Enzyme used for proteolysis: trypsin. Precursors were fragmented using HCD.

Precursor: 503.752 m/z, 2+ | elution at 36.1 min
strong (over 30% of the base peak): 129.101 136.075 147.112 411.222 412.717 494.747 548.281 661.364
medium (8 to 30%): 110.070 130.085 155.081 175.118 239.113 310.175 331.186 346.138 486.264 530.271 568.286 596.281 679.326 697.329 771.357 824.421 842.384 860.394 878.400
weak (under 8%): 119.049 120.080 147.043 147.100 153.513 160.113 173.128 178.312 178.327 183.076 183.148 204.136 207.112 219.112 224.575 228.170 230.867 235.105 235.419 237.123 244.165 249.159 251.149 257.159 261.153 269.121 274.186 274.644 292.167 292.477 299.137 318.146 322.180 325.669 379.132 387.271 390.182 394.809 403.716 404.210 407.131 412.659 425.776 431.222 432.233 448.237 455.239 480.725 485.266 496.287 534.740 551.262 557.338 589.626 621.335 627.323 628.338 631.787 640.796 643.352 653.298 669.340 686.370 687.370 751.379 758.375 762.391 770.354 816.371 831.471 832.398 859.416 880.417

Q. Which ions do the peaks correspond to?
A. 110.070 [immonium H] | 129.101 [y1-H2O] | 130.085 [y1-NH3] | 136.075 [immonium Y] | 147.112 [y1] | 155.081 [a2] | 183.076 [b2] | 207.112 [internal-AY-CO] | 235.105 [internal-AY] | 239.113 [internal-HT] | 251.149 [internal-LH] | 274.644 [y4²⁺] | 292.167 [y2-H2O] | 310.175 [y2] | 318.146 [a3] | 322.180 [y5-H2O²⁺] | 331.186 [y5²⁺] | 346.138 [b3] | 403.716 [y6-H2O²⁺] | 411.222 [y3] | 412.717 [y6²⁺] | 448.237 [y7²⁺] | 494.747 [prec-H2O²⁺] | 530.271 [y4-H2O] | 548.281 [y4] | 568.286 [a5] | 596.281 [b5] | 643.352 [y5-H2O] | 661.364 [y5] | 697.329 [b6] | 824.421 [y6] | 832.398 [a7] | 842.384 [b7-H2O] | 860.394 [b7]

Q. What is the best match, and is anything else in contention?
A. [-17.0265]-QAYLHTYK
Estimated confidence: near certain, 99%
Apparently also in the isolation window: KVPGGGMEESM[+15.9949]LVR (3+, m/z 502.59): 175.118 [y1] | 228.170 [b2] | 274.186 [y2] | 387.271 [y3] | 496.287 [b6] | 621.335 [y5] | 627.323 [b7]